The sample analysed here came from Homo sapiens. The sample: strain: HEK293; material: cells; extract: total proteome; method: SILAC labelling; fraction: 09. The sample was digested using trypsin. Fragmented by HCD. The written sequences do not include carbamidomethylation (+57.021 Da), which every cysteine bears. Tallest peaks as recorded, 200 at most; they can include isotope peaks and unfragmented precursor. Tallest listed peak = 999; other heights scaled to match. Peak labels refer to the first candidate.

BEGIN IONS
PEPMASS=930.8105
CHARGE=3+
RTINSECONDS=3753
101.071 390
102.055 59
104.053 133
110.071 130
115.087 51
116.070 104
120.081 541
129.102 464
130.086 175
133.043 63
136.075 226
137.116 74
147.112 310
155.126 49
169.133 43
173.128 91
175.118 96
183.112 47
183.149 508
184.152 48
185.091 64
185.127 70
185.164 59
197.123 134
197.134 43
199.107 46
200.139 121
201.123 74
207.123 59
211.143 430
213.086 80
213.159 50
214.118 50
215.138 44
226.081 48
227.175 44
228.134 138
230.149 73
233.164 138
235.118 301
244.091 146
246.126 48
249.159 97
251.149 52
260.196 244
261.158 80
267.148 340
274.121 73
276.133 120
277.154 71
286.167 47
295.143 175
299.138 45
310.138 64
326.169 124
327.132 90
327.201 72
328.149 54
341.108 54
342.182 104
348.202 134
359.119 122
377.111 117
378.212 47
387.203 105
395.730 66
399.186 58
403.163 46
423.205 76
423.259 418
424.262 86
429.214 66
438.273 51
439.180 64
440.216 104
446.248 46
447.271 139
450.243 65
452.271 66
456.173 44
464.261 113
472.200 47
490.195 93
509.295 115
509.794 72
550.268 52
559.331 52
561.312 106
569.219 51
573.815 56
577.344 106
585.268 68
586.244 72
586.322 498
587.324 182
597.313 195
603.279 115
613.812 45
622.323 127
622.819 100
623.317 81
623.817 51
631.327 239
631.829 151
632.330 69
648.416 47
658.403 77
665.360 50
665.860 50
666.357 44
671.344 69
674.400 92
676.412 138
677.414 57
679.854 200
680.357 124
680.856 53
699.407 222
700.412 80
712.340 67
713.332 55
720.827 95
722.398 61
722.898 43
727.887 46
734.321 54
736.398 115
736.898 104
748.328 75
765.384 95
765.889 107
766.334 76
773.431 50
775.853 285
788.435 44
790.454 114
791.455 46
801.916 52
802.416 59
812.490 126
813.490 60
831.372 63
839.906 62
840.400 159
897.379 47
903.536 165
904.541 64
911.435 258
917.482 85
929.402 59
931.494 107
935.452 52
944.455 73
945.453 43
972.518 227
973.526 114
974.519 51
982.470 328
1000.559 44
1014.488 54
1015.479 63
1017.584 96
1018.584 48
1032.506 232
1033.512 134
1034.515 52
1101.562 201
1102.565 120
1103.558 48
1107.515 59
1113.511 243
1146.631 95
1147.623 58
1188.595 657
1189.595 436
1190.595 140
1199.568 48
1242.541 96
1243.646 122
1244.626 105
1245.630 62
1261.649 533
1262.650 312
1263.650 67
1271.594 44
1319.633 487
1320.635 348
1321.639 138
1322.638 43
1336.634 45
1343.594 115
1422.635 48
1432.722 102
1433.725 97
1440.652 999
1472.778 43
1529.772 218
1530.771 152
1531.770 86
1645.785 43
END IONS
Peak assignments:
102.055,imm E
104.053,imm M
110.071,imm H
129.102,y1-H2O
130.086,y1-NH3
133.043,imm C(cam)
136.075,imm Y
147.112,y1
183.149,internal PL-CO
184.152,internal PL-CO 13C
185.091,internal DP-CO
185.164,internal LV-CO
199.107,internal TP
200.139,internal NL-CO
207.123,internal PH-CO
211.143,internal PL
213.086,internal DP
213.159,internal LV
214.118,internal VN
226.081,internal NE-H2O
227.175,internal LL
228.134,internal NL
230.149,b2
235.118,internal PH
244.091,internal NE
246.126,internal CL-CO
249.159,internal LY-CO
251.149,internal HL
260.196,y2
274.121,internal CL
277.154,internal LY
299.138,internal YY-CO
326.169,internal DPL
327.132,internal YY
327.201,b3
341.108,internal NED-H2O
342.182,internal PLM
348.202,internal PHL
359.119,internal NED
377.111,internal SEC
387.203,internal CLL
395.730,b7²⁺
403.163,internal ECL
423.259,y3
424.262,y3 13C
429.214,internal PLMS
440.216,internal LYY
446.248,b4-H2O
447.271,internal PHLV
452.271,b8²⁺
456.173,internal NEDP
464.261,b4
472.200,internal LNED
490.195,internal SECL
509.295,b9²⁺
509.794,b9²⁺ 13C
550.268,internal CLLY
559.331,b5-H2O
561.312,internal PHLVN
573.815,b10²⁺
577.344,b5
586.322,y4
587.324,y4 13C
622.323,b11-H2O²⁺
631.327,b11²⁺
631.829,b11²⁺ 13C
632.330,b11²⁺ 13C2
648.416,a6
658.403,b6-H2O
671.344,b12-NH3²⁺
674.400,internal PHLVNL
676.412,b6
677.414,b6 13C
679.854,b12²⁺
680.357,b12²⁺ 13C
680.856,b12²⁺ 13C2
699.407,y5
700.412,y5 13C
727.887,b13-NH3²⁺
736.398,b13²⁺
736.898,b13²⁺ 13C
765.384,y12²⁺
765.889,y12²⁺ 13C
773.431,b7-NH3
790.454,b7
791.455,b7 13C
801.916,b14²⁺
802.416,b14²⁺ 13C
812.490,y6
813.490,y6 13C
903.536,b8
904.541,b8 13C
972.518,y7
973.526,y7 13C
1000.559,b9-NH3
1017.584,b9
1018.584,b9 13C
1101.562,y8
1102.565,y8 13C
1146.631,b10
1188.595,y9
1189.595,y9 13C
1190.595,y9 13C2
1243.646,b11-H2O
1244.626,b11-NH3
1245.630,b11-NH3 13C
1261.649,b11
1262.650,b11 13C
1263.650,b11 13C2
1319.633,y10
1320.635,y10 13C
1321.639,y10 13C2
1322.638,y10 13C3
1432.722,y11
1433.725,y11 13C
1529.772,y12
1530.771,y12 13C
1531.770,y12 13C2
Ranking:
1. KTPHLVNLNEDPLMSECLLYYIK [99%]
Modifications: only the fixed ones
Chemical formula: C126H200N30O37S2
Share of listed intensity explained: 64%
Backbone bonds with an ion: 21 of 22
Order not fixed by the main ion series: K1-T2